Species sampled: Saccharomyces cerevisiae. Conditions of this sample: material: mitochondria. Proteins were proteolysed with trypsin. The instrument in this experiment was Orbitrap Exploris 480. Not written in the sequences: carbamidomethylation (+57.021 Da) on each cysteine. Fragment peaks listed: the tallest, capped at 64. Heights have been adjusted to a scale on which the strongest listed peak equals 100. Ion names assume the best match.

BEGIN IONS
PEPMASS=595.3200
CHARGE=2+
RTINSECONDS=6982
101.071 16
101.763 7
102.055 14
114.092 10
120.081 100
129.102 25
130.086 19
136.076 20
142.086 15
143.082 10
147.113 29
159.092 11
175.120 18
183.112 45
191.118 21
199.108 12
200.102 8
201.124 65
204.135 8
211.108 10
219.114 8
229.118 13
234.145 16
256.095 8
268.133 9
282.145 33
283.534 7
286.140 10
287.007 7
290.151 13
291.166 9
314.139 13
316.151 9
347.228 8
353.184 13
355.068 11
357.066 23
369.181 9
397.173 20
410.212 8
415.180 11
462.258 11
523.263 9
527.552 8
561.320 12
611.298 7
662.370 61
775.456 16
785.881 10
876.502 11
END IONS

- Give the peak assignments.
  662.370 y6; 147.113 y1; 129.102 y1-H2O; 397.173 b4-H2O; 130.086 y1-NH3; 775.456 y7; 234.145 y2; 142.086 b1; 314.139 b3; 199.108 b2; 561.320 y5; 876.502 y8; 462.258 y4; 415.180 b4; 286.140 a3; 114.092 a1; 316.151 TVD internal; 347.228 y3; 611.298 b6-H2O

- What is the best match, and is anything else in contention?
  [Formyl]-IGDTITVDLSK, 85% or something else, 15%

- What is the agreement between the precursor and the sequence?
  The calculated m/z is 595.3192, so the error is +1.4 ppm.

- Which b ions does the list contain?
  b1, b2, b3 and b4.